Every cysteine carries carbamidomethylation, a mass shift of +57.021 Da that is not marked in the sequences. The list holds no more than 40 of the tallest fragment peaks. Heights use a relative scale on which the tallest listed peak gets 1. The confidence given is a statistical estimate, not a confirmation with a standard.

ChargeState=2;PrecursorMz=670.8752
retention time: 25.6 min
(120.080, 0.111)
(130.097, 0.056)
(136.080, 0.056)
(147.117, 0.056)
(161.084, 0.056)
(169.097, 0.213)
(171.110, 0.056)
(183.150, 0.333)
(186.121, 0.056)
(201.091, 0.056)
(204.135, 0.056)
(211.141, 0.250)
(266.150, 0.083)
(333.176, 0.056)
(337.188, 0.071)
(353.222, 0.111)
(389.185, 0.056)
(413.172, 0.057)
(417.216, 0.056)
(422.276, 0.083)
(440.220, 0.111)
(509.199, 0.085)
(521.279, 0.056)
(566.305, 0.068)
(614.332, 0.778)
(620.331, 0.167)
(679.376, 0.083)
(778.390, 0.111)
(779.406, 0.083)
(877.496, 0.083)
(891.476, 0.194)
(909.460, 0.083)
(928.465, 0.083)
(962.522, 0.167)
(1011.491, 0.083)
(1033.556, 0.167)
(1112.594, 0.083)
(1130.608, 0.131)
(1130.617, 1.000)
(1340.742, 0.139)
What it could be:
1. LPPAALASSVTEGK (confidence 0.99)
PTMs: none
Formula: C59H101N15O20
Theoretical neutral mass: 1339.7347 Da
Precursor mass error: +0.8 ppm
Matched intensity: 53%
Observed mass: 1339.736 Da
Residues the ladder does not order: A7-S8, S9-T11, G13-K14
Assignments: 204.135 (y2), 333.176 (y3), 620.331 (y6), 778.390 (y8), 891.476 (y9), 962.522 (y10), 1033.556 (y11), 1130.608 (y12), 614.332 (y13++), 211.141 (b2), 1112.594 (y12-H2O), 183.150 (a2), 1340.742 (p), 169.097 (int PA), 266.150 (int PPA), 337.188 (int PPAA)

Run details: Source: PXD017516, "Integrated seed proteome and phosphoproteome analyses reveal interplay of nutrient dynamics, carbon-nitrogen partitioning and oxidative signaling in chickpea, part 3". Organism: Cicer arietinum. Phenol extraction with methanolic ammonium acetate precipitation, TFE-based in-solution trypsin digestion, TiO2 phosphopeptide enrichment; LC-MS/MS on TripleTOF 6600. Proteolytic enzyme: trypsin. The experiment used TripleTOF 6600 as its mass spectrometer.